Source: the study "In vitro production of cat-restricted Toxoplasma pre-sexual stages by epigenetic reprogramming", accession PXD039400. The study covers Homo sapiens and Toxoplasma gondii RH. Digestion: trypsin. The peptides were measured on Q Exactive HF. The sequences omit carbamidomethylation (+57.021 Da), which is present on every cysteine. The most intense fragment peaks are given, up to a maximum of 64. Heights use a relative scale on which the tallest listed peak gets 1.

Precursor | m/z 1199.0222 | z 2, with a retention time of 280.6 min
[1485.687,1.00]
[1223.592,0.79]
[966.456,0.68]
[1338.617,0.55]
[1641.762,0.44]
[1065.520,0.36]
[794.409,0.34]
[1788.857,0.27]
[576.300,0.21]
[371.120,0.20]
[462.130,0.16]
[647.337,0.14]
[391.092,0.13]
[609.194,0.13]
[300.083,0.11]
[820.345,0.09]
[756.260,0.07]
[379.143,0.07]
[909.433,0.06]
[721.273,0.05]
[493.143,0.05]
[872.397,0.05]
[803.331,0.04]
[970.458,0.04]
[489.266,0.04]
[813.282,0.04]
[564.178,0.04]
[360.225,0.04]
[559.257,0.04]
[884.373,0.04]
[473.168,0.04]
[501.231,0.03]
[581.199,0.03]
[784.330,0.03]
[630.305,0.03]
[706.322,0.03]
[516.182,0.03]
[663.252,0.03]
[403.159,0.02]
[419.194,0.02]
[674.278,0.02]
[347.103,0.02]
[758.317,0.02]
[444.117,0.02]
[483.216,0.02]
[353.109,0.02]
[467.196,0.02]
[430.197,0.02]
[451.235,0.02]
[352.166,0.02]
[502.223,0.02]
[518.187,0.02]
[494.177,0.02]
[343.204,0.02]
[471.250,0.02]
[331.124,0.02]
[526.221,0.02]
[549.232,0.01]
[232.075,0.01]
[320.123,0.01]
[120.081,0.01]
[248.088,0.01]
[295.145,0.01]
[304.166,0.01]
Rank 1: DDCAFFGVFDGTVGDFASENVK
Posterior probability: 0.99
Modifications: only the fixed ones
Chemical formula: C106H149N25O37S
Intensity explained: 83%
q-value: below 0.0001
From protein: Serine-threonine phosophatase 2C (BN1205_023920, A0A0F7UXX2)
Protein positions: 58-79
Protein's organism: Toxoplasma gondii
Measured neutral mass: 2396.030 Da
Residues whose order the peaks leave open: D1-C3, G11-T12, N20-K22
Identified fragments:
- 360.225: y3
- 489.266: y4
- 576.300: y5
- 647.337: y6
- 794.409: y7
- 909.433: y8
- 966.456: y9
- 1065.520: y10
- 1223.592: y12
- 1338.617: y13
- 1485.687: y14
- 1641.762: y16
- 1788.857: y17
- 391.092: b3
- 462.130: b4
- 609.194: b5
- 756.260: b6
- 813.282: b7
- 630.305: y6-NH3
- 444.117: b4-H2O
- 581.199: a5
- 232.075: internal-CA
- 295.145: internal-FF
- 304.166: internal-FGV
- 320.123: internal-FDG
- 331.124: internal-SEN
- 347.103: internal-DCA
- 352.166: internal-FFG
- 379.143: internal-CAF
- 419.194: internal-GVFD
- 430.197: internal-SENV
- 451.235: internal-FFGV
- 120.081: Imm-F